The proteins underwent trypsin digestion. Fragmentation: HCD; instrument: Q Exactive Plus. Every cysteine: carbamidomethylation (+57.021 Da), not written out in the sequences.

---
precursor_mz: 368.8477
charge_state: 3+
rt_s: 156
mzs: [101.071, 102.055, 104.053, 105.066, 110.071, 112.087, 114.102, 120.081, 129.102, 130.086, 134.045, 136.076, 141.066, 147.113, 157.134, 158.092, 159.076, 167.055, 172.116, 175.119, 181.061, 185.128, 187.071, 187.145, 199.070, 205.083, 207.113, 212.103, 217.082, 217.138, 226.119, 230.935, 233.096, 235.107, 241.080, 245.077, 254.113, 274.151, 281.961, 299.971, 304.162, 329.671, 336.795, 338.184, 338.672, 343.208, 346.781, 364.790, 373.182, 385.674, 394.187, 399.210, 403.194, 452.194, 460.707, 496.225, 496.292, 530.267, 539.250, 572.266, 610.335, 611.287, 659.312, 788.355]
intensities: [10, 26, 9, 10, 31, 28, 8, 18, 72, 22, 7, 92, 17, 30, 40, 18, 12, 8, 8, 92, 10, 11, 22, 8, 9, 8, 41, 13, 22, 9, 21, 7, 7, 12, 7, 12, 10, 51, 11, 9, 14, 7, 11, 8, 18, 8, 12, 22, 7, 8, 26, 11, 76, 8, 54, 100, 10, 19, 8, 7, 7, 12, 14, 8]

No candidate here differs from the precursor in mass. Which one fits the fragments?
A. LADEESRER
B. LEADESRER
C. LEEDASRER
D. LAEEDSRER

Candidate A. b and y ions matched: 8 for A, 5 for B, 4 for C and 6 for D.

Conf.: very strong
Explained peaks:
102.055: E immonium
112.087: R-NH3 immonium
157.134: a2
158.092: y1-NH3
159.076: int. AD-CO
175.119: y1
185.128: b2
187.071: int. AD
199.070: int. ES-H2O
217.082: int. ES
245.077: int. DE
274.151: y4^2
304.162: y2
329.671: y5-H2O^2
338.672: y5^2
373.182: int. ESR
394.187: y6-H2O^2
403.194: y6^2
452.194: y7-NH3^2
460.707: y7^2
496.225: y8^2
530.267: y4-NH3
659.312: y5-NH3
788.355: y6-NH3